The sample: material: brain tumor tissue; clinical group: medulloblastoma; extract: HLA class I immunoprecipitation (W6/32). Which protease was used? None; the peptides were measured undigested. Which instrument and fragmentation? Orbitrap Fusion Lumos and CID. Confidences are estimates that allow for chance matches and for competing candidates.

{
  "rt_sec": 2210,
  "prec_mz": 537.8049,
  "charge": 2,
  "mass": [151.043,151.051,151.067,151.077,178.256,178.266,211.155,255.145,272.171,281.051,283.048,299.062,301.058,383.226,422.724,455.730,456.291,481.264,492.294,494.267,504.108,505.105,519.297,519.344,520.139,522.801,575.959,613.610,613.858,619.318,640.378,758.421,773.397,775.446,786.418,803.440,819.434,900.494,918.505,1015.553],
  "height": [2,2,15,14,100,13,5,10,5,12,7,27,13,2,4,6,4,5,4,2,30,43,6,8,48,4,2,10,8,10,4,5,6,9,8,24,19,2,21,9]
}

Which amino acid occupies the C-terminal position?
R, that is, arginine.

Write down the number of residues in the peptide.
9 amino acid residues.

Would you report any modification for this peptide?
Nope.

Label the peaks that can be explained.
[(272.171, "y2 +PR"), (619.318, "y5 +PSY"), (819.434, "y7 +SL"), (918.505, "y8 +V"), (456.291, "b4"), (640.378, "b6 +PS"), (803.440, "b7 +Y"), (900.494, "b8 +P"), (255.145, "y2-NH3"), (786.418, "b7-NH3"), (775.446, "a7")]

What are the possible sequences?
1) RVSLPSYPR (99%)

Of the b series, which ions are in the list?
b4, b6, b7 and b8.

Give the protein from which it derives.
Neurocan core protein (NCAN, O14594), residues 110 to 118.

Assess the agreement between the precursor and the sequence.
That is an error of -2.7 ppm, since the calculated m/z is 537.8064.